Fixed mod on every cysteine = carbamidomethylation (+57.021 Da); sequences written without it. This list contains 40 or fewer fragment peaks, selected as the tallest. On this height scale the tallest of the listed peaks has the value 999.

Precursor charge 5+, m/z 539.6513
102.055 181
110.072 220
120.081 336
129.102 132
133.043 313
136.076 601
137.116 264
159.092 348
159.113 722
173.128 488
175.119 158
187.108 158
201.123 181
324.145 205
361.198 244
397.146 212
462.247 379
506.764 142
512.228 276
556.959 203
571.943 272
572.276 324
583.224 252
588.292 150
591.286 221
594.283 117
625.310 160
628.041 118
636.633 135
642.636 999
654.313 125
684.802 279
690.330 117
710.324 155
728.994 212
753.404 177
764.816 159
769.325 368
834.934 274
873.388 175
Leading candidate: SVWHGSDPN[Deamidated]GRRLTESYCETWR
Conf.: leaning
Not ruled out: SVWHGSDPNGRRLTESYCETWR with an M+1 precursor (doubtful)
Source protein: Collagen alpha-1(XVIII) chain (COL18A1, P39060)
Protein's organism: Homo sapiens
Neutral mass: 2693.220 Da
Fragment assignments (first sequence): 642.636 -> y(15)^3, 159.113 -> a(2), 136.076 -> imm(Y), 462.247 -> y(3), 769.325 -> b(7), 159.092 -> imm(W), 572.276 -> y(13)^3 iso1, 133.043 -> imm(C(cam)), 571.943 -> y(13)^3, 361.198 -> y(2), 591.286 -> y(4), 110.072 -> imm(H), 728.994 -> y(18)^3, 397.146 -> internal HGSD, 324.145 -> internal WH, 102.055 -> imm(E), 175.119 -> y(1), 187.108 -> b(2), 594.283 -> b(16)^3

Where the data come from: The material is from Homo sapiens. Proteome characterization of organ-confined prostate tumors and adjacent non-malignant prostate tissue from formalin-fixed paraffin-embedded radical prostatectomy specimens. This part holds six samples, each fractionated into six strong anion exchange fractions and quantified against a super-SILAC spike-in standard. Cleavage enzyme: trypsin. Fragmented using HCD.